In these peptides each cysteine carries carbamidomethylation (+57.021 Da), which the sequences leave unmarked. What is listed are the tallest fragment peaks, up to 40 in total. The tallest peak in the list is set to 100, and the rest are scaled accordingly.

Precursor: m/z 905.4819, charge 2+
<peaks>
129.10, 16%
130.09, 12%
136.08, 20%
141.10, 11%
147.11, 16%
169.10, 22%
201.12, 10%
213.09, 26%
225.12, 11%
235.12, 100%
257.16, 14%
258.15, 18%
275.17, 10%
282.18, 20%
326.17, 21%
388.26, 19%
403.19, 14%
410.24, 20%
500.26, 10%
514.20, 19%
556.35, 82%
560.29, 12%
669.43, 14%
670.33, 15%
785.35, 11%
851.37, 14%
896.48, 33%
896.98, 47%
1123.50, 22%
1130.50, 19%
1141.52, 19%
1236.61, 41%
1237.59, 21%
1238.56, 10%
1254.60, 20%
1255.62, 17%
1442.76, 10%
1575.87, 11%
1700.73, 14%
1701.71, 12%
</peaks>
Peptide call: HPWDDITYLLPALQK
Confidence: 90%
Modified residues: none; Monoisotopic mass: 1808.9461 Da; Error: +1.7 ppm; Explained intensity: 73%; Organism: Aspergillus brasiliensis; Residues whose order the peaks leave open: H1-P2, W3-L9, P11-A12
Peak labels:
  147.11 y1
  275.17 y2
  388.26 y3
  556.35 y5
  669.43 y6
  1575.87 y13
  235.12 b2
  1141.52 b9
  1254.60 b10
  129.10 y1-H2O
  130.09 y1-NH3
  257.16 y2-H2O
  258.15 y2-NH3
  403.19 b3-H2O
  1123.50 b9-H2O
  1236.61 b10-H2O
  896.48 parent-H2O²⁺
  896.98 parent-NH3²⁺
  141.10 PA-CO internal
  169.10 PA internal
  282.18 LPA internal
  410.24 PALQ internal
  514.20 PWDD internal
  136.08 imm. Y

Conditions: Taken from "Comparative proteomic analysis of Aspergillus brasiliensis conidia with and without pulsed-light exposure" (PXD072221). The biological material was derived from Aspergillus brasiliensis CBS 101740. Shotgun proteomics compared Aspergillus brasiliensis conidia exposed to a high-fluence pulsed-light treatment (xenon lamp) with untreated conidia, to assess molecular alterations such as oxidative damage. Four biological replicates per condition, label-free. Sample details: strain: CBS 101740; material: conidia; treatment: pulsed light; dose: 1.24 J/cm2. Protease: trypsin. The measurements were made on Q Exactive HF.